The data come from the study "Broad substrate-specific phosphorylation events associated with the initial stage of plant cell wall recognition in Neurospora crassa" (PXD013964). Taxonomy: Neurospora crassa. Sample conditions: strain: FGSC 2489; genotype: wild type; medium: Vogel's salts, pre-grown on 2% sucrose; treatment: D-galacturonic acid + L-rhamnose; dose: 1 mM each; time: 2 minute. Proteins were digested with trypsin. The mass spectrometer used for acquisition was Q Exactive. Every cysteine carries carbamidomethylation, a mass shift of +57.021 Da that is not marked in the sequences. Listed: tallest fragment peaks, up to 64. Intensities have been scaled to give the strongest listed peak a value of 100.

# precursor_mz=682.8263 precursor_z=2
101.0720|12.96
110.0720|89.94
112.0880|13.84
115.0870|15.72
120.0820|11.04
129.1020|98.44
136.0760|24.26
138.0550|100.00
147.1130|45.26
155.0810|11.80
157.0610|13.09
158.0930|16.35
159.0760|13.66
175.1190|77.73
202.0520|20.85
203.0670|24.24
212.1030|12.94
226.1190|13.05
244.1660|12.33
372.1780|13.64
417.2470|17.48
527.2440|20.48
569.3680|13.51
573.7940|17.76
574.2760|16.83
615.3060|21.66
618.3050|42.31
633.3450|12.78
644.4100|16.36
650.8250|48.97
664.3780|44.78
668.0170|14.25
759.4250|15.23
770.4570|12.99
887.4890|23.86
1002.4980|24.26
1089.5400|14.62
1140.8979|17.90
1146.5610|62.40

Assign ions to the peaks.
y1 175.12 | y3 417.25 | y5 644.41 | y6 759.43 | y7 887.49 | y9 1089.54 | y10 1146.56 | y10²⁺ 573.79 | y1-NH3 158.09 | b2-CH4SO 155.08 | b3-CH4SO 212.10 | precursor-CH4SO²⁺ 650.83 | Q immonium 101.07 | R-NH3 immonium 112.09

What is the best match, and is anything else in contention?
{"AM[+15.9949]GSDQDKVIER": "very high, 99%"}